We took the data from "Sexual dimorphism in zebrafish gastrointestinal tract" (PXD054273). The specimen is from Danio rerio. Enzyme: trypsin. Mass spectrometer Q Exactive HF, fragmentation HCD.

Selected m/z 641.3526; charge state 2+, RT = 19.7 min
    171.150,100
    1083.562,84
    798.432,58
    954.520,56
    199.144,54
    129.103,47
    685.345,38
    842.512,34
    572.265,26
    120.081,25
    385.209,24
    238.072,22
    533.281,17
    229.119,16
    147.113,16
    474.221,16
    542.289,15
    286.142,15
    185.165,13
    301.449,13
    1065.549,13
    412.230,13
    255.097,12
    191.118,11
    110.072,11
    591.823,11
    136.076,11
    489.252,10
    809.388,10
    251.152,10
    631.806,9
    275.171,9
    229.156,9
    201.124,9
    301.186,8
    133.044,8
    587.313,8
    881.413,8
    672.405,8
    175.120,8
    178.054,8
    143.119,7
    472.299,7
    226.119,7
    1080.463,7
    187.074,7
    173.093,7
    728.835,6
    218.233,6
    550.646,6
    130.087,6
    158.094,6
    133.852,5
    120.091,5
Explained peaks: imm(H) at 110.072; y1-H2O at 129.103; y1-NH3 at 130.087; imm(C(cam)) at 133.044; y1 at 147.113; a2 at 171.150; b2 at 199.144; y2-NH3 at 201.124; int VE at 229.119; y3 at 275.171; int VEG at 286.142; b4 at 385.209; y4 at 412.230; y10-H2O^2 at 533.281; y10^2 at 542.289; y5 at 572.265; y11^2 at 591.823; y6 at 685.345; y7 at 798.432; y9 at 954.520; y10-H2O at 1065.549; y10 at 1083.562
Best candidate: VVEGVLLC[+57.0215]HGAK [confident]
Molecular formula: C56H96N16O16S | Cleavages seen: 10 of 11 | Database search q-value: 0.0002 | Protein match: Long-chain-fatty-acid--CoA ligase 1a isoform X1 (acsl1a, A0AC58J2L6)